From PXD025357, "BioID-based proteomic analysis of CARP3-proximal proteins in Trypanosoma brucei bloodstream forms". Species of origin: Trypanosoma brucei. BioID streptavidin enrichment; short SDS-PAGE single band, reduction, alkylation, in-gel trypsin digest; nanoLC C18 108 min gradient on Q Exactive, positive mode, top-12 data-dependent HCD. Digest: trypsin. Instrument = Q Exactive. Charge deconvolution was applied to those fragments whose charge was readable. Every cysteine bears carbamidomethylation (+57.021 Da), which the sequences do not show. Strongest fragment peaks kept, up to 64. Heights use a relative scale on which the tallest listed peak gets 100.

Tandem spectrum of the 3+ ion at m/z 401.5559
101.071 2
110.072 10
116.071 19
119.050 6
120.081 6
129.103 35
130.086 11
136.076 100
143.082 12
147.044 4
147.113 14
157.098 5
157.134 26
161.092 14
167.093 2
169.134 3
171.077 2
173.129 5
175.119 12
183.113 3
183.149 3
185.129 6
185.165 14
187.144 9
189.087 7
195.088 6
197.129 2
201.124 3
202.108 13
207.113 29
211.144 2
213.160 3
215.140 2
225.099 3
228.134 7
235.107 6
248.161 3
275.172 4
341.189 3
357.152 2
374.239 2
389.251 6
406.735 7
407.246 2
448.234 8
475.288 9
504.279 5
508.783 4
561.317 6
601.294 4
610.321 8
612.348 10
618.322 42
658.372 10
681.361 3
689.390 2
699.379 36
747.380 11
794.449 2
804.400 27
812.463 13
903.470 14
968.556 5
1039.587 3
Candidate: YAGVISHTVGAK
Match confidence: 99%
PTMs: none; Mass error: +0.3 ppm; Explained intensity: 52%; Precursor neutral mass: 1201.646 Da
Peak identities:
101.071 2 n/a
110.072 10 Imm-H
116.071 19 n/a
119.050 6 n/a
120.081 6 n/a
129.103 35 y1-H2O+
130.086 11 y1-NH3+
136.076 100 Imm-Y
143.082 12 n/a
147.044 4 n/a
147.113 14 y1+
157.098 5 internal GV
157.134 26 n/a
161.092 14 n/a
167.093 2 n/a
169.134 3 n/a
171.077 2 n/a
173.129 5 n/a
175.119 12 n/a
183.113 3 n/a
183.149 3 n/a
185.129 6 n/a
185.165 14 internal VI-CO
187.144 9 n/a
189.087 7 n/a
195.088 6 n/a
197.129 2 n/a
201.124 3 y2-NH3+
202.108 13 n/a
207.113 29 a2+
211.144 2 n/a
213.160 3 internal VI
215.140 2 n/a
225.099 3 internal SH
228.134 7 internal AGV
235.107 6 b2+
248.161 3 n/a
275.172 4 y3+
341.189 3 y7-H2O++
357.152 2 n/a
374.239 2 y4+
389.251 6 n/a
406.735 7 y8++
407.246 2 n/a
448.234 8 n/a
475.288 9 y5+
504.279 5 b5+
508.783 4 n/a
561.317 6 n/a
601.294 4 n/a
610.321 8 n/a
612.348 10 y6+
618.322 42 n/a
658.372 10 n/a
681.361 3 n/a
689.390 2 n/a
699.379 36 y7+
747.380 11 n/a
794.449 2 y8-H2O+
804.400 27 n/a
812.463 13 y8+
903.470 14 n/a
968.556 5 y10+
1039.587 3 y11+